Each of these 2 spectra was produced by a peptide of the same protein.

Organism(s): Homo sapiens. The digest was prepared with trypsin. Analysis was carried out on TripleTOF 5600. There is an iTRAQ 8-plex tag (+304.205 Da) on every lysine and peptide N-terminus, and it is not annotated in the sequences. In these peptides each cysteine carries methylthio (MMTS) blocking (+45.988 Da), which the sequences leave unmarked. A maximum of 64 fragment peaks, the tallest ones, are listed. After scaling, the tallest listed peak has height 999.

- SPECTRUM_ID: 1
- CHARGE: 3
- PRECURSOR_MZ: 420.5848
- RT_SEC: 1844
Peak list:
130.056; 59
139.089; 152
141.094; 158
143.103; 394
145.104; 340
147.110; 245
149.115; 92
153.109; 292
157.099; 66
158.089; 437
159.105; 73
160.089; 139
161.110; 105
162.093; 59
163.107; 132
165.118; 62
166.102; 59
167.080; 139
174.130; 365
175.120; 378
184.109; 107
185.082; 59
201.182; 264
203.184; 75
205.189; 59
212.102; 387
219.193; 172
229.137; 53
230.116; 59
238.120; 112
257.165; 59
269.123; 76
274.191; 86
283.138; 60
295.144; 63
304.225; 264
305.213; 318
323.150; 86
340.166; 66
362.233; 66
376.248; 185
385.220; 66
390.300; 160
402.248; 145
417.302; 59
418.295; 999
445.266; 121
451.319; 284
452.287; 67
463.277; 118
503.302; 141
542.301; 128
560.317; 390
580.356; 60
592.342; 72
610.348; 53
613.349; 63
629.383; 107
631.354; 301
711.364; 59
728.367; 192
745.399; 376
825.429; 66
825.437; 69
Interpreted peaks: 175.120: y(1), 274.191: y(2), 402.248: y(3), 503.302: y(4), 560.317: y(5), 631.354: y(6), 745.399: y(7), 418.295: b(1), 257.165: y(2)-NH3, 385.220: y(3)-NH3, 542.301: y(5)-H2O, 613.349: y(6)-H2O, 728.367: y(7)-NH3, 825.429: y(8)-NH3, 390.300: a(1), 212.102: internal-AGT-H2O, 230.116: internal-AGT, 283.138: internal-PNA, 340.166: internal-PNAG, 305.213: intact tag
Ranked matches: {"LPNAGTQVR": "very strong"}

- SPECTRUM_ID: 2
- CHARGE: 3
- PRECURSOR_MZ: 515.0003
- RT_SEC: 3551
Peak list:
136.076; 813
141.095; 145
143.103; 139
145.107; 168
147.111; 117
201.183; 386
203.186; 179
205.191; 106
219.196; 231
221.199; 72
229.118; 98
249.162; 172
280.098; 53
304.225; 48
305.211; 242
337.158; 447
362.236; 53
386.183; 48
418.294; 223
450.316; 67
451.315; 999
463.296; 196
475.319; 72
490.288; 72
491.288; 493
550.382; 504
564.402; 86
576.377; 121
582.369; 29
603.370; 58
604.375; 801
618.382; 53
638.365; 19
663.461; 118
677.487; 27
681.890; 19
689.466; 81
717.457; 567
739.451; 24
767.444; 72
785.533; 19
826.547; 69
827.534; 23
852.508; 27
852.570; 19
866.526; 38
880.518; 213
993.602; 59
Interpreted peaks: 451.315: y(1), 550.382: y(2), 663.461: y(3), 491.288: b(1), 604.375: b(2), 717.457: b(3), 880.518: b(4), 993.602: b(5), 463.296: a(1), 576.377: a(2), 689.466: a(3), 136.076: Y immonium, 305.211: intact tag
Ranked matches: {"WLLYLVK": "very strong"}

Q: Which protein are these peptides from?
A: Integrin alpha-6 (ITGA6, P23229).

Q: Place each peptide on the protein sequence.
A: WLLYLVK (903-909), LPNAGTQVR (1029-1037).

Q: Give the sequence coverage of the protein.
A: 1%, that is 16 of 1130 residues.